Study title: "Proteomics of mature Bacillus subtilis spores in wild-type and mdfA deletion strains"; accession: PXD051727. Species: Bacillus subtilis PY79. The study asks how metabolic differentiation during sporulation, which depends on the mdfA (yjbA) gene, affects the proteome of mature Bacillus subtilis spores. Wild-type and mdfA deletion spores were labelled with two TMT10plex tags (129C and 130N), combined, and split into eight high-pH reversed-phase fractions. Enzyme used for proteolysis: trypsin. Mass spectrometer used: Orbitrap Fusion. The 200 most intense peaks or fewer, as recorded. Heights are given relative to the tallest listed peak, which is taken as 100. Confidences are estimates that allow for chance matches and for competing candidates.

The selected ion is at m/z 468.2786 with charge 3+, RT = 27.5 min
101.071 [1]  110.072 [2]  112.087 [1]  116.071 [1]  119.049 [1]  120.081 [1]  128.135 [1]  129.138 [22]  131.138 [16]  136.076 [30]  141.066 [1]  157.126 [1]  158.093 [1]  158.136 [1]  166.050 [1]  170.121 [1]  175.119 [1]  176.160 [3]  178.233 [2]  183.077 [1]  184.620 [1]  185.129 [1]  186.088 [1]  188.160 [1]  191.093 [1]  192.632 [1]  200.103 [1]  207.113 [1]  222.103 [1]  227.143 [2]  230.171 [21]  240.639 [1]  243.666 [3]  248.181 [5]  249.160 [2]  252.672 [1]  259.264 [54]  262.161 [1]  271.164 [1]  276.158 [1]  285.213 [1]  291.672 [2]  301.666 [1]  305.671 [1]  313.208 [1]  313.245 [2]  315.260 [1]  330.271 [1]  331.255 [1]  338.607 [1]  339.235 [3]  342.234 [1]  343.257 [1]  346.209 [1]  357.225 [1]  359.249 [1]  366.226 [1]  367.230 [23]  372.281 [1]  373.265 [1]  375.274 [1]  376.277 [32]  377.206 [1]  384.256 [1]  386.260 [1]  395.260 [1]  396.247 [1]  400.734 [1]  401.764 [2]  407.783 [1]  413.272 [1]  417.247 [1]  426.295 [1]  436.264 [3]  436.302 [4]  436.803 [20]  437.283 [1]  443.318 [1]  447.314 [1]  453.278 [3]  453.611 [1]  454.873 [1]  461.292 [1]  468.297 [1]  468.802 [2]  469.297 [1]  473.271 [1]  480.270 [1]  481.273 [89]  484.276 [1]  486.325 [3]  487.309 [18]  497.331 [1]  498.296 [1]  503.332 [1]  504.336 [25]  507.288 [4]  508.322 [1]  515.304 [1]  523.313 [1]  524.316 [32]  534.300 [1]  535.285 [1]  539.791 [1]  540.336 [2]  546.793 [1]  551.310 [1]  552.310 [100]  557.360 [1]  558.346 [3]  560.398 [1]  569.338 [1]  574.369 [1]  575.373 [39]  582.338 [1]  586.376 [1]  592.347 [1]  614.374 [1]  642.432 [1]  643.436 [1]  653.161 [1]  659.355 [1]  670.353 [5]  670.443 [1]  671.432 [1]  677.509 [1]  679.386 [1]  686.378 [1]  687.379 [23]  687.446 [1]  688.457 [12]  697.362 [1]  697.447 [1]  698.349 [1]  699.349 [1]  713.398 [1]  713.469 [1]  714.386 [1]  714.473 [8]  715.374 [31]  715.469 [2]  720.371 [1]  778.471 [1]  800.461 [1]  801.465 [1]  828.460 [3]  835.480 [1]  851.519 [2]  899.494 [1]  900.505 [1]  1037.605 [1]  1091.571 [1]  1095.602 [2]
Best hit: (tmt)-HNAYLAQK(tmt) (prob. 99%)
Mods: a TMT 6/10/11-plex tag on the N-terminus and a TMT 6/10/11-plex tag on K8
Theoretical neutral mass: 1401.8134 Da
Precursor mass error: +0.4 ppm
Matched intensity: 75%
Backbone bonds with an ion: 7 of 7
Source protein: Phosphoenolpyruvate-protein phosphotransferase (ptsI, P08838)
Neutral mass: 1401.814 Da
Residues the ladder does not order: none
Labelled peaks: b3+ (552.310), b2+ (481.273), y3+ (575.373), a3+ (524.316), y1+ (376.277), b4+ (715.374), immonium Y (136.076), y2+ (504.336), b1+ (367.230), a4+ (687.379), reporter ion (129.138), intact tag (230.171), y2-NH3+ (487.309), reporter ion (131.138), y4+ (688.457), y3-NH3+ (558.346), a2+ (453.278), b5+ (828.460), a1+ (339.235), y2-H2O+ (486.325), immonium H (110.072), y5+ (851.519), b4-NH3+ (698.349), a5+ (800.461), immonium Q (101.071), b6+ (899.494), y4-NH3+ (671.432), int(NA-CO) (158.093), int(AQ) (200.103), int(LA) (185.129), y2++ (252.672), y1-NH3+ (359.249), reporter ion (128.135), int(NA) (186.088), y3-H2O+ (557.360), b3-NH3+ (535.285), b3-H2O+ (534.300), b4-H2O+ (697.362), y4-H2O+ (670.443), b4-NH3+ isotope (699.349), b6+ isotope (900.505), a5+ isotope (801.465)